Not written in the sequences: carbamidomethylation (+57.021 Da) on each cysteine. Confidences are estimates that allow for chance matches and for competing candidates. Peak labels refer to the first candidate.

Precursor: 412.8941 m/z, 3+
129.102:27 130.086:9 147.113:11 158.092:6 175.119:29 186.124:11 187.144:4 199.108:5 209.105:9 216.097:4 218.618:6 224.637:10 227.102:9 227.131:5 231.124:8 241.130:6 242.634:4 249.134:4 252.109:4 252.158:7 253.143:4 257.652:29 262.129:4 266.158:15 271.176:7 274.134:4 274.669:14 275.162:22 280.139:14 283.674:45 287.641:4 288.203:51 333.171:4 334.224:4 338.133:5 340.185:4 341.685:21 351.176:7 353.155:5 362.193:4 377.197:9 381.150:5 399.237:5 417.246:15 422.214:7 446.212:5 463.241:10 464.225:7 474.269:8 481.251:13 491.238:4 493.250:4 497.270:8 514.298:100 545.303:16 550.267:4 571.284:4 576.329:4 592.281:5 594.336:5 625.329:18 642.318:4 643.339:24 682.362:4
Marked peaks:
ion	m/z
y1 +R	175.119
y2 +L	288.203
y3 +E	417.246
y4 +P	514.298
y4^2	257.652
y5 +E	643.339
b2 +KH	266.158
b4 +NT	481.251
b4^2	241.130
b5 +I	594.336
b6^2 +E	362.193
y1-NH3	158.092
y2-NH3	271.176
y3-H2O	399.237
y4-NH3	497.270
y5-H2O	625.329
b2-NH3	249.134
b4-H2O	463.241
b4-NH3	464.225
b5-H2O	576.329
internal EP-CO	199.108
internal NT	216.097
internal EP	227.102
internal HN	252.109
internal IEP	340.185
internal HNT	353.155
Ranked matches: {"KHNTIEPELR": "very strong, 99%"}
Modifications: none
Chemical formula: C53H89N17O17
Monoisotopic mass: 1235.6622 Da
Bond coverage: 7 of 9
Protein: Fructose-1,6-bisphosphatase class 1 1 (fbp1, Q1LQ15)
Location: 16-25
Neutral mass: 1235.660 Da

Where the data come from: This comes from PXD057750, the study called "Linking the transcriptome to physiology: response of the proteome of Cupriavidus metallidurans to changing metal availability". The analysed material came from Cupriavidus metallidurans CH34. Ultrasonication, ultracentrifugation into soluble and membrane fractions, SP3 digestion with trypsin/Lys-C, C18 cleanup; 180 min nanoLC gradient, Orbitrap Exploris 480 with FAIMS, label-free. Conditions of this sample: medium: Tris-buffered mineral salt medium with sodium gluconate. Enzyme used for proteolysis: trypsin. Fragmentation by HCD; spectra measured on Orbitrap Exploris 480.